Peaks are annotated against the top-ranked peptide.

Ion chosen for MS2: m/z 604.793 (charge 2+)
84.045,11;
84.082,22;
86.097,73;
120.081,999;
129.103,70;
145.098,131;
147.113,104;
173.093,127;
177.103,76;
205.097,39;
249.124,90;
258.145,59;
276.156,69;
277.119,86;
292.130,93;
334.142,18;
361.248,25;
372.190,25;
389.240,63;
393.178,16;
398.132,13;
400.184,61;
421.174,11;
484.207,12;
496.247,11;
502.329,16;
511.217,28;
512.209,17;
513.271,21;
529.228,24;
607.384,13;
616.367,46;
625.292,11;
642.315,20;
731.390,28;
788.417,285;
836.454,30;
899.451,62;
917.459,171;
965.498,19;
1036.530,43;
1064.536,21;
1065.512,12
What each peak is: immonium E-H2O = 84.045, immonium K-NH3 = 84.082, immonium L/I = 86.097, immonium F = 120.081, y1-H2O = 129.103, y1 = 147.113, y2-H2O = 258.145, y2 = 276.156, b3 = 292.130, y3 = 389.240, a4 = 393.178, int(NSPT) = 400.184, b4 = 421.174, y7 = 788.417, y8-H2O = 899.451, y8 = 917.459
Proposed peptide: FSGENSPTLEK
Probability: 95%
Next best: none close
Mods: none
Molecular formula: C52H81N13O20
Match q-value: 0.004
Neutral mass: 1207.571 Da

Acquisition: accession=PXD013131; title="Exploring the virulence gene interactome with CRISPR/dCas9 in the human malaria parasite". Sampled organism(s): Plasmodium falciparum 3D7. The digest was prepared with trypsin. Fragmentation: HCD; instrument: Q Exactive HF-X.